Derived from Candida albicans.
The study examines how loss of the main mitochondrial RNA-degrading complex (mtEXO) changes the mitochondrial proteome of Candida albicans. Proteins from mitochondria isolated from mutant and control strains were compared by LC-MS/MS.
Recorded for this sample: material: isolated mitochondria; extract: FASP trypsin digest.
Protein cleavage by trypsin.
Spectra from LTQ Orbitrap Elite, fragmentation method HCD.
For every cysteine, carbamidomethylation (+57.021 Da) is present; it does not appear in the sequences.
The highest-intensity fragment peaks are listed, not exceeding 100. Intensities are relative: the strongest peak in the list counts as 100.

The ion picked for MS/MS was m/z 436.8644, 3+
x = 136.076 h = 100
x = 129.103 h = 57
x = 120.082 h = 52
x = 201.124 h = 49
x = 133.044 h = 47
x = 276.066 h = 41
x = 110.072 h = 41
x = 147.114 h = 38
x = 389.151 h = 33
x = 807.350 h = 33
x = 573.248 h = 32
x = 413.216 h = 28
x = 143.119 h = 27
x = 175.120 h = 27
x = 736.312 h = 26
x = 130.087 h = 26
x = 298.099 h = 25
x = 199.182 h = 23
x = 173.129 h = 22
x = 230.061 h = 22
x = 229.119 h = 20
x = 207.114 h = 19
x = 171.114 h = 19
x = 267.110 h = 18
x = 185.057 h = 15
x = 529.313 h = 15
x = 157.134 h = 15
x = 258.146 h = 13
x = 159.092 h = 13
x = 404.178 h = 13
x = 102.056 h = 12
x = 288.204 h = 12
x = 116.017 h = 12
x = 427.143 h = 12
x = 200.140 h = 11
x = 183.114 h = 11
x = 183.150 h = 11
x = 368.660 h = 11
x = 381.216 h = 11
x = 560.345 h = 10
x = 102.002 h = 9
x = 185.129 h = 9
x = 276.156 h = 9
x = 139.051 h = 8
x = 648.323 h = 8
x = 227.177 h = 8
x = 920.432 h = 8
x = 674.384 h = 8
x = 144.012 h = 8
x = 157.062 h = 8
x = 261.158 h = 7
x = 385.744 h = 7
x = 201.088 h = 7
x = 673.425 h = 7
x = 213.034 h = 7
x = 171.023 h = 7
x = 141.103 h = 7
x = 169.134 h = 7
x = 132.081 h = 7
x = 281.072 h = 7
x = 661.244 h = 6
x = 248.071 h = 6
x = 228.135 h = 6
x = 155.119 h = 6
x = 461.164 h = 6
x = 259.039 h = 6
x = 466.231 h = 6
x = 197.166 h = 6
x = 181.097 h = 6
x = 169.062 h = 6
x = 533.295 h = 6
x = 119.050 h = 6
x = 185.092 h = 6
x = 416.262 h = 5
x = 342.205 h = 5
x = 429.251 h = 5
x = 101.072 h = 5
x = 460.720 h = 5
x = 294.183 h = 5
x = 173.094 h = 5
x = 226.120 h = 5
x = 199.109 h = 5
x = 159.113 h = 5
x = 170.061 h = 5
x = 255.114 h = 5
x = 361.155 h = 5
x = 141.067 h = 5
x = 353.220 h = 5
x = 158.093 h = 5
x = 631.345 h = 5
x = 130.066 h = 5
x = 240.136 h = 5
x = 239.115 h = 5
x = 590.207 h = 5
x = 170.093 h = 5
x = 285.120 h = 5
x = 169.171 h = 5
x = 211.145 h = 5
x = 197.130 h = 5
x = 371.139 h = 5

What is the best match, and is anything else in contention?
  CDLLAYCHEK 0.99

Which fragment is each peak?
147.114 -> y1 | 276.156 -> y2 | 413.216 -> y3 | 207.114 -> y3++ | 573.248 -> y4 | 736.312 -> y5 | 368.660 -> y5++ | 807.350 -> y6 | 404.178 -> y6++ | 920.432 -> y7 | 460.720 -> y7++ | 276.066 -> b2 | 389.151 -> b3 | 129.103 -> y1-H2O | 130.087 -> y1-NH3 | 258.146 -> y2-H2O | 371.139 -> b3-H2O | 133.044 -> a1 | 248.071 -> a2 | 361.155 -> a3 | 342.205 -> int DLL | 427.143 -> int CHE | 461.164 -> int YCH | 590.207 -> int YCHE | 102.056 -> immonium E | 110.072 -> immonium H | 136.076 -> immonium Y

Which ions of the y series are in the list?
y1, y2, y3, y4, y5, y6 and y7.

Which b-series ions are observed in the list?
b2 and b3.